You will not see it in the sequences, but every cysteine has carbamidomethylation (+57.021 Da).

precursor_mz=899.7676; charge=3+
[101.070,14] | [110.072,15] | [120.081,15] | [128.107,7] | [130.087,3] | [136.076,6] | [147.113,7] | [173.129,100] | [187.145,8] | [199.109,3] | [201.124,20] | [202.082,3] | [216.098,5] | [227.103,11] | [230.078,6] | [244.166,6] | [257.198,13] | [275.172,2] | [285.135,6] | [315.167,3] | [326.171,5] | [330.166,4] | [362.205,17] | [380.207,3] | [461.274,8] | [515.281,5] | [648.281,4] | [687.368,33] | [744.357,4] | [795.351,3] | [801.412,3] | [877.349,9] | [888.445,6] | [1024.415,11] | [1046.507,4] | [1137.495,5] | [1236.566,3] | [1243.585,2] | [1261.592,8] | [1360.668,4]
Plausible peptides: {"TVNDFDTFHFIVGGTGTSNPEVSQK": "99%"}
Chemical formula: C119H177N31O41 | Precursor mass error: +3.4 ppm | Explained intensity: 77% | Bonds covered: 12 of 24 | From protein: Uncharacterized protein (HMPREF9195_00522, A0AA87NUL4) | Protein positions: 130-154 | Neutral mass: 2696.281 Da
Fragment annotation: 101.07 -> imm(Q) | 110.07 -> imm(H) | 120.08 -> imm(F) | 130.09 -> y1-17 | 147.11 -> y1 | 173.13 -> a2 | 199.11 -> internal PE-28 | 201.12 -> b2 | 202.08 -> internal SN | 216.10 -> internal SQ | 227.10 -> internal PE | 230.08 -> internal ND | 275.17 -> y2 | 285.14 -> internal FH | 315.17 -> b3 | 326.17 -> internal PEV | 362.21 -> y3 | 461.27 -> y4 | 687.37 -> y6 | 801.41 -> y7 | 888.45 -> y8 | 1046.51 -> y10 | 1243.59 -> y13-18 | 1261.59 -> y13 | 1360.67 -> y14

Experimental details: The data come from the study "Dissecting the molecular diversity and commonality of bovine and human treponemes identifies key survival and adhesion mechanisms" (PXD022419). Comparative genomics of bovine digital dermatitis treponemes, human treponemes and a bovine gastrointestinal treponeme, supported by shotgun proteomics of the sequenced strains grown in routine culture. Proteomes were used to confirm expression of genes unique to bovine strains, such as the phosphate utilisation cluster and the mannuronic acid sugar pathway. The sample: material: cell pellet. Peptides were generated by digestion with trypsin. Data acquired on Q Exactive.